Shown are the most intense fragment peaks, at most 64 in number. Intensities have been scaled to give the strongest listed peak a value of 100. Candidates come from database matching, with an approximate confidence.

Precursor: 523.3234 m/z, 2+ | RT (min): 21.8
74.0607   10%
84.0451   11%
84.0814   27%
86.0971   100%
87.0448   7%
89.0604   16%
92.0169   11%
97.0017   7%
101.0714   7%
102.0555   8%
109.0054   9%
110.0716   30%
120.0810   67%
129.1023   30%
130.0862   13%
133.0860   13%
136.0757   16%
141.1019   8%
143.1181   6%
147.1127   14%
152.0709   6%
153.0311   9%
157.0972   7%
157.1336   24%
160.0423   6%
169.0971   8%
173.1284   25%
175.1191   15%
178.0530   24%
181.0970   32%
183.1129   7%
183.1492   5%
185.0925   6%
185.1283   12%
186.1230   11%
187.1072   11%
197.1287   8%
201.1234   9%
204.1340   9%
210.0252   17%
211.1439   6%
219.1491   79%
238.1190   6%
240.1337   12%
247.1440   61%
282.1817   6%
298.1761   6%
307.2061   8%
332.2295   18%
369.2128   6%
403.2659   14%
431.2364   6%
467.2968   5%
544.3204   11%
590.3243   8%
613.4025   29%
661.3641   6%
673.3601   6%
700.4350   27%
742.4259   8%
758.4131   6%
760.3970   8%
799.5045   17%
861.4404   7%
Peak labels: immonium L/I = 86.0971 | a(2) = 219.1491 | immonium F = 120.0810 | b(2) = 247.1440 | y(1)-H2O = 129.1023 | y(5) = 613.4025 | y(6) = 700.4350 | immonium K-NH3 = 84.0814 | internal-LA-CO = 157.1336 | y(2) = 332.2295 | y(7) = 799.5045 | y(3) = 403.2659 | y(1) = 147.1127 | y(1)-NH3 = 130.0862 | internal-LA = 185.1283 | internal-VS = 187.1072 | internal-VS-H2O = 169.0971 | y(5) 2+ = 307.2061 | internal-SP-CO = 157.0972 | internal-SPLA = 369.2128 | internal-PLA = 282.1817 | internal-PL = 211.1439 | internal-SPL = 298.1761 | internal-SP = 185.0925 | internal-PL-CO = 183.1492 | internal-PLAK(cam) = 467.2968
Peptide matches:
1. VFVSPLAK(cam)K [likely, 75%]
Neutral mass: 1044.632 Da

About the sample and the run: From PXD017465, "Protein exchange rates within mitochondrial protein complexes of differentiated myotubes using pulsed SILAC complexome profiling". The sample analysed here came from Mus musculus. Sample conditions: strain: C2C12; material: differentiated myotubes, mitochondrial fraction; treatment: pulsed SILAC heavy arginine and lysine; time: 6 hours labelling. The proteins were cleaved with trypsin. Instrument: Q Exactive, HCD.